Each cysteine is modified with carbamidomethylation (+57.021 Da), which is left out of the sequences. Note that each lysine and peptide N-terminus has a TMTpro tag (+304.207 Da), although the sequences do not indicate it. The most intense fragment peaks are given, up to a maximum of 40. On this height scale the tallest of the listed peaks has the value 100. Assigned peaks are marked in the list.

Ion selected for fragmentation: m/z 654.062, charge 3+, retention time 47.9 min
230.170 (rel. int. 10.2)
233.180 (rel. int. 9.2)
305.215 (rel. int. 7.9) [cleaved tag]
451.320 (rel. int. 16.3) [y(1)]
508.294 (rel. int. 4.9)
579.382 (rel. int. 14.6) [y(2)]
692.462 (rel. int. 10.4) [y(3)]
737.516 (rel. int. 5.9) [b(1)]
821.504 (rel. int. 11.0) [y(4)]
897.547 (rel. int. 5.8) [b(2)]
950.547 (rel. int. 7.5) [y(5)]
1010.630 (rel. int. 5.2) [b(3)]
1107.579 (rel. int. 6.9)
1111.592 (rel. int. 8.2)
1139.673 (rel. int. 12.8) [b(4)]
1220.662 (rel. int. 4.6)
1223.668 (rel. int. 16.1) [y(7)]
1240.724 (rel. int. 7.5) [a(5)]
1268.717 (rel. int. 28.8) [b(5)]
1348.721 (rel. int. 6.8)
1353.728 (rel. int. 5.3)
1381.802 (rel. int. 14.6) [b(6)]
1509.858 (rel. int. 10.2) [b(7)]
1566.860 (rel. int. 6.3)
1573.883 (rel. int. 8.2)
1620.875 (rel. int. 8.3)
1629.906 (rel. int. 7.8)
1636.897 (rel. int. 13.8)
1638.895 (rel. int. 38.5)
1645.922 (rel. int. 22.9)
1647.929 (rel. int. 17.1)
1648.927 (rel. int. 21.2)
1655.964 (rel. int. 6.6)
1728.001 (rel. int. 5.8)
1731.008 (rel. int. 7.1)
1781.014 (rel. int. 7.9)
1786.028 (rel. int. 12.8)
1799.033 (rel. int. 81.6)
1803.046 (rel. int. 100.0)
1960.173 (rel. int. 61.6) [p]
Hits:
1. KCLEELQK, 99%
Modified residues: only the fixed ones | Calculated monoisotopic mass: 1959.1645 Da | Backbone bonds with an ion: 7 of 7 | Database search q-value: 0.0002 | Source protein: Proteasome subunit beta type-2 (Psmb2, P40307) | Protein positions: 162-169 | Precursor neutral mass: 1959.164 Da

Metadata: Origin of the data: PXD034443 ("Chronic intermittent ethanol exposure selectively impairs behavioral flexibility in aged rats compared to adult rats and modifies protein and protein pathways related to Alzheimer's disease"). The origin of the sample is Rattus norvegicus. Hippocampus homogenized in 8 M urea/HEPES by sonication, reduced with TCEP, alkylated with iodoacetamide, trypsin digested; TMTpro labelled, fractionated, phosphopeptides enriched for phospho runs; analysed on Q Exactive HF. Conditions of this sample: material: hippocampus; time: aged (70 weeks old at start); tmt mix: ethanol gavage and water gavage rats; fraction: 9. Enzyme used for proteolysis: trypsin. Tandem mass spectra were obtained on Q Exactive HF.